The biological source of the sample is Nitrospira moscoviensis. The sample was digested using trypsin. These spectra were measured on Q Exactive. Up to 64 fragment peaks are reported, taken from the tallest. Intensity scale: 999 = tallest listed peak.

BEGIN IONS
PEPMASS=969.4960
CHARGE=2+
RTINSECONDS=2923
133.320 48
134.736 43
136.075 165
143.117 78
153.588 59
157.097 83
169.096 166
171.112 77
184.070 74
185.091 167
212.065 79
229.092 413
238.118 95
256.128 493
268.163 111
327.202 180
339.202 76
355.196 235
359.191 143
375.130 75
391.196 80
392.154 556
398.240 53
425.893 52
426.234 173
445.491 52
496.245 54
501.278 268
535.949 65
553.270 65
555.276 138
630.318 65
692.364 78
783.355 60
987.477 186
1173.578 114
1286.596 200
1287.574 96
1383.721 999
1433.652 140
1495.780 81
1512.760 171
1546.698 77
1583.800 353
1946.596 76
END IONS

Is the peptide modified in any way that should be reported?
The answer is no.

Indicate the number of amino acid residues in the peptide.
19 residues in total.

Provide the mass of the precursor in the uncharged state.
1936.977 Da, found by subtracting 1.00728 from the m/z and multiplying the difference by 2.

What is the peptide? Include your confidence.
SPAVAEPLSVTQQEPAASR
Confidence in the match: confident, 99%

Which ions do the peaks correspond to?
143.117 = internal AV-CO; 157.097 = a2; 169.096 = internal PA; 171.112 = internal AV; 185.091 = b2; 238.118 = b3-H2O; 256.128 = b3; 268.163 = internal PAV; 327.202 = a4; 339.202 = internal PAVA; 355.196 = b4; 398.240 = a5; 426.234 = b5; 501.278 = y5; 555.276 = b6; 630.318 = y6; 692.364 = y13(2+); 987.477 = y9; 1173.578 = y11; 1383.721 = y13; 1512.760 = y14; 1583.800 = y15

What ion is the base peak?
The signal at m/z 1383.721 corresponds to y13, namely the last 13 residues (PLSVTQQEPAASR), charge 1+.

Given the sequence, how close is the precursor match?
The error is -4.1 ppm, given a calculated m/z of 969.5000.

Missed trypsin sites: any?
Zero missed sites.